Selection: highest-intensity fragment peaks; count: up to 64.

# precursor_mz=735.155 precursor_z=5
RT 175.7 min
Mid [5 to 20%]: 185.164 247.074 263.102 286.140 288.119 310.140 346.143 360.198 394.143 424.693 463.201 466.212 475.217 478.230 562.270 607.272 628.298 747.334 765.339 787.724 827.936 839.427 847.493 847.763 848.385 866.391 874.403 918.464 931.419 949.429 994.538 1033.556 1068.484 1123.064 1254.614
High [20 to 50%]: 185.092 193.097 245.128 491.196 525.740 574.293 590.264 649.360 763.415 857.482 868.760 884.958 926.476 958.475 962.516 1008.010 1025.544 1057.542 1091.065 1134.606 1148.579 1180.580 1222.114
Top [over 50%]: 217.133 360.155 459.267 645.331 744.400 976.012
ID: GYKEEGTTTTPFDMVVM[Oxidation]NELDRFHLVADVANR
Conf.: high, 99%
Lower-ranked matches: none
Mods: oxidation on M17
Calculated monoisotopic mass: 3670.7396 Da
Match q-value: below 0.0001
Protein match: Probable phosphoketolase (CT1524, Q8KCA0)
Protein's organism: Chlorobaculum tepidum
Order not shown by the fragments: G1-E4, G6-T7, P11-F12, L20-D21, R22-F23, A30-R32
Fragment annotation: 193.097 = a2+, 217.133 = internal PF-CO, 245.128 = internal PF, 247.074 = internal DM, 263.102 = internal FD, 286.140 = internal VAD, 288.119 = internal EGT, 346.143 = internal DMV, 360.155 = internal PFD, 360.198 = y3+, 394.143 = internal FDM, 424.693 = b8-H2O++, 459.267 = y4+, 475.217 = b9-H2O++, 478.230 = b4+, 491.196 = internal PFDM, 525.740 = b10-H2O++, 574.293 = y5+, 590.264 = internal PFDMV, 607.272 = b5+, 645.331 = y6+, 649.360 = y11++, 744.400 = y7+, 747.334 = b7-H2O+, 763.415 = y13++, 765.339 = b7+, 827.936 = y14++, 848.385 = b8-H2O+, 857.482 = y8+, 866.391 = b8+, 868.760 = y22+++, 884.958 = y15++, 926.476 = y16-CH4SO++, 949.429 = b9-H2O+, 958.475 = y16++, 976.012 = y17-CH4SO++, 994.538 = y9+, 1008.010 = y17++, 1025.544 = y18-CH4SO++, 1057.542 = y18++, 1068.484 = b10+, 1091.065 = y19-CH4SO++, 1123.064 = y19++, 1148.579 = y20-CH4SO++, 1180.580 = y20++

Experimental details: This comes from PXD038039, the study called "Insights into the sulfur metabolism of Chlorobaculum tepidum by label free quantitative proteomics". The biological source of the sample is Chlorobaculum tepidum TLS. Recorded for this sample: material: whole cell lysate; time: 40 hours post incubation. Protein digestion was performed with trypsin. Peptides were fragmented with HCD.